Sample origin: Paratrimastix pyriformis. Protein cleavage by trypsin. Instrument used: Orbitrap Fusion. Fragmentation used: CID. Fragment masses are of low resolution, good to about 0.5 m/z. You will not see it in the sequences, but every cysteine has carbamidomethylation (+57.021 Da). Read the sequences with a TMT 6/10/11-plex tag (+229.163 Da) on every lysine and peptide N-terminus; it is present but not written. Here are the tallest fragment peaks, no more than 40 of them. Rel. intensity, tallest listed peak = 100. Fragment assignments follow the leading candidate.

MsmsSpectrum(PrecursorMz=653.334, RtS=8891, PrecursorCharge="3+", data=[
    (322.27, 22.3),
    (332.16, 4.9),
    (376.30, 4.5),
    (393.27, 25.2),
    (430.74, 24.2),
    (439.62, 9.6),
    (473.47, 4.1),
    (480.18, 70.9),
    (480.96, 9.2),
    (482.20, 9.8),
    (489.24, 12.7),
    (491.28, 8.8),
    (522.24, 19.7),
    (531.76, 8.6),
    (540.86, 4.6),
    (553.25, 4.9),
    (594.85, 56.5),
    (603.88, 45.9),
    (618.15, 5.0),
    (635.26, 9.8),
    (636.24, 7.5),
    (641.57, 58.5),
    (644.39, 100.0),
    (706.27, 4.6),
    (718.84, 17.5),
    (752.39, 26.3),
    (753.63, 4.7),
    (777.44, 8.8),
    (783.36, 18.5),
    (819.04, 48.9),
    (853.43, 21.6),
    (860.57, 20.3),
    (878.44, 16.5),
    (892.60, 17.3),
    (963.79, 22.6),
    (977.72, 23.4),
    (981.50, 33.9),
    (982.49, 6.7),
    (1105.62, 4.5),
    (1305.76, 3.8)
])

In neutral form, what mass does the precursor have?
1956.980 Da, where the mass equals 3 times (m/z − 1.00728).

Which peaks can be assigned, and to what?
644.39	b10-H2O^2+
480.18	b7-H2O^2+
594.85	b9-H2O^2+
819.04	b13^2+
603.88	b9^2+
981.50	y8
752.39	y6
393.27	y3
322.27	y2
853.43	y7
522.24	y4
783.36	b12^2+
718.84	b11^2+
892.60	b14^2+
878.44	b6
489.24	b7^2+
482.20	y8-H2O^2+
635.26	y5-H2O
777.44	b5
491.28	y8^2+
531.76	y9-H2O^2+
982.49	y8 M+1
553.25	b8^2+
706.27	b4
540.86	y9^2+
1105.62	b8
376.30	y3-NH3
1305.76	b10

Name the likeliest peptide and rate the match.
{"FAEEATVQTVMEAFR": "99%"}

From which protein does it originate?
RNA-binding protein 34 (PAPYR_7736, A0ABQ8UFL6), residues 117 to 131.

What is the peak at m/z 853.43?
The signal at m/z 853.43 is annotated y7: the last 7 residues (TVMEAFR), charge 1+.

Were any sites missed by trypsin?
None were missed.